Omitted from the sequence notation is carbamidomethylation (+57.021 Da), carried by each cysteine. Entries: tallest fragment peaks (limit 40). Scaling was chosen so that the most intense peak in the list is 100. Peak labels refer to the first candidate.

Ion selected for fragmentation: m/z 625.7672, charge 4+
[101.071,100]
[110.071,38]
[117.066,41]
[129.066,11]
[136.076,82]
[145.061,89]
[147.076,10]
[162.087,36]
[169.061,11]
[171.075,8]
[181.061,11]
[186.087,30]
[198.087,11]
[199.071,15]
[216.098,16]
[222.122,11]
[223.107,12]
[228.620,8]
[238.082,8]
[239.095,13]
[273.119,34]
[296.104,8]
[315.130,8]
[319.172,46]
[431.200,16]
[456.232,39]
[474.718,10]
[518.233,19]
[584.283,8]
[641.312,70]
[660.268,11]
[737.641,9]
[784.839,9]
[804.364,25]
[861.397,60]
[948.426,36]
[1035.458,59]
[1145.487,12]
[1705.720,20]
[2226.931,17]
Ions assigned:
m/z 101.071: immonium Q
m/z 110.071: immonium H
m/z 117.066: a2
m/z 136.076: immonium Y
m/z 145.061: b2
m/z 186.087: GQ internal
m/z 198.087: QS-H2O internal
m/z 216.098: QS internal
m/z 228.620: y4²⁺
m/z 273.119: b3
m/z 319.172: y3
m/z 431.200: y8²⁺
m/z 456.232: y4
m/z 474.718: y9²⁺
m/z 518.233: y10²⁺
m/z 584.283: y5
m/z 641.312: y6
m/z 660.268: b14-H2O²⁺
m/z 784.839: y16²⁺
m/z 804.364: y7
m/z 861.397: y8
m/z 948.426: y9
m/z 1035.458: y10
m/z 1705.720: y17
Peptide call: SGQSSYGQHSSGSSQSSGYGQHGSR [99%]
Modifications: none; Precursor mass error: +0.1 ppm; Matched intensity: 81%; Backbone bonds with an ion: 12 of 24; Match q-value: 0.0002; Protein's organism: Homo sapiens; Neutral mass: 2499.040 Da

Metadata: The protease used was trypsin. Which instrument? Orbitrap Fusion. Peaks come from MaxQuant's processed lists, in which most multiply charged fragments are given as 1+.